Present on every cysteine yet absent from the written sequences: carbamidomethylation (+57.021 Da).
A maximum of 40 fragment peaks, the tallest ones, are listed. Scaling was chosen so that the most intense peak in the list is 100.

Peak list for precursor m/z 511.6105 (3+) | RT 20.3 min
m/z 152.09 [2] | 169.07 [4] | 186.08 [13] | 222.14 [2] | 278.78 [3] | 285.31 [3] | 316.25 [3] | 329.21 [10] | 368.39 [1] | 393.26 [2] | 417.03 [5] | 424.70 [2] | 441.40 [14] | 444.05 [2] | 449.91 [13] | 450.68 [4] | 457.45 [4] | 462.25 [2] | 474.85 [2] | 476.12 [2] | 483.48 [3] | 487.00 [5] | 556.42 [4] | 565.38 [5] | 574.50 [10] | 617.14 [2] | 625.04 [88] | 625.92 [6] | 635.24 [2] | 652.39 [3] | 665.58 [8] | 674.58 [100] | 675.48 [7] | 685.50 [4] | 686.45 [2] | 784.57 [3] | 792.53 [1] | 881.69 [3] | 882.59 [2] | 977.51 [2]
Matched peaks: 329.21 y(3), 457.45 y(4), 556.42 y(5), 278.78 y(5)^2, 685.50 y(6), 784.57 y(7), 881.69 y(8), 441.40 y(8)^2, 574.50 y(10)^2, 625.04 y(11)^2, 674.58 y(12)^2, 449.91 y(12)^3, 186.08 b(2), 285.31 b(3), 652.39 b(6), 977.51 b(9), 565.38 y(10)-H2O^2, 665.58 y(12)-H2O^2, 169.07 b(2)-NH3, 686.45 y(6)+i
ID: GQVTEHPVEVKPGR (confidence 0.99)
Modified residues: none; Explained intensity: 84%; Cleavages seen: 9 of 13; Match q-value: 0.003; Measured neutral mass: 1531.810 Da; Peptide ends: one end was not made by the enzyme; Order not fixed by the main ion series: G1-Q2, E5-H6, P12-R14

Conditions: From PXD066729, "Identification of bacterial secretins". Enzyme used for proteolysis: trypsin. Instrument: LTQ Orbitrap Elite (fragmentation by CID). MS2 resolution: low (0.5 m/z tolerance).